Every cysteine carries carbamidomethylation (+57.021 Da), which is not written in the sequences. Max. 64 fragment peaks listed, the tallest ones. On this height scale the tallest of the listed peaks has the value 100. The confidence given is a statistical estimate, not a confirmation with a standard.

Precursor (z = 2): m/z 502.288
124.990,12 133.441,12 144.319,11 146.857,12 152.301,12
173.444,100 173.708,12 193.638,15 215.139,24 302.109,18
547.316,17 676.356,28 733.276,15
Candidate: LTLELADTK, 90%
Chemical formula: C44H78N10O16; Theoretical neutral mass: 1002.5597 Da; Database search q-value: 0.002; From protein: Progesterone immunomodulatory binding factor 1 (Pibf1, E9Q6K3); Location: 243-251; Precursor neutral mass: 1002.561 Da; Order taken from the database: L1-T2, L5-K9
Identified fragments:
b2: 215.139
y5: 547.316
y6: 676.356

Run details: Biological source: Mus musculus. Digestion was done with trypsin. For these spectra the fragmentation method was HCD.